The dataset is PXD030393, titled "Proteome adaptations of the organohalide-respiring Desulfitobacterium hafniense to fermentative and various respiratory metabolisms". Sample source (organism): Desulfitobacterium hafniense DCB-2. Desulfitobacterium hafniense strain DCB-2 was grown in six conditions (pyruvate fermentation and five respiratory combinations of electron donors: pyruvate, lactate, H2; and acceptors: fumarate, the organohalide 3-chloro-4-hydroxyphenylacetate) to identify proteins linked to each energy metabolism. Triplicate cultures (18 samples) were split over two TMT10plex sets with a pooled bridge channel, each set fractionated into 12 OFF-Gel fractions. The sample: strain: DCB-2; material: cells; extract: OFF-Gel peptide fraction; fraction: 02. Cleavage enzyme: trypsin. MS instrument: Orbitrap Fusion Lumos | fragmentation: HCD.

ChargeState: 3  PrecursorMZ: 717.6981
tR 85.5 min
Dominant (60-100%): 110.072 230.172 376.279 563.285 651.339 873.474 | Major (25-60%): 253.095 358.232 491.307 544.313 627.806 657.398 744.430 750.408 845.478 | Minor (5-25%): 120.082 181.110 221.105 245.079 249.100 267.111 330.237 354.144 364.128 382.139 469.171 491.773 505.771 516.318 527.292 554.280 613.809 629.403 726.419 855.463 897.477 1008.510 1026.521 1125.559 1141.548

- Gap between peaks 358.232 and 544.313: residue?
  For a gap of 186.081, the match is tryptophan (W), with residue mass 186.079.

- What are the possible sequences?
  {"[TMT6plex]-QWLSEHDEFVC[Carbamidomethyl]DK[TMT6plex]": "99%"}

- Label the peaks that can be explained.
  873.47: b5
110.07: Imm-H
651.34: y3
563.29: b7^2
230.17: whole tag
376.28: y1
657.40: b3
544.31: b2
744.43: b4
358.23: b1
750.41: y4
253.10: internal HD
627.81: b8^2
491.31: y2
845.48: a5
897.48: y5
505.77: b6^2
855.46: b5-H2O
726.42: b4-H2O
1026.52: y6
1141.55: y7
382.14: internal EHD
364.13: internal EHD-H2O
330.24: a1
516.32: a2
469.17: internal SEHD
629.40: a3
120.08: Imm-F
554.28: b7-H2O^2
354.14: internal SEH
267.11: internal EH
245.08: internal DE
249.10: internal EH-H2O
1008.51: y6-H2O
1125.56: b7

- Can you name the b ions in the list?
  b1, b2, b3, b4, b5, b6, b7 and b8.

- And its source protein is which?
  Cephalosporin hydroxylase (Dhaf_4184, B8FTV0), residues 218 to 230.

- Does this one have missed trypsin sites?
  None.

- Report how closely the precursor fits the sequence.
  Calculated m/z 717.6909 implies an error of +10.0 ppm.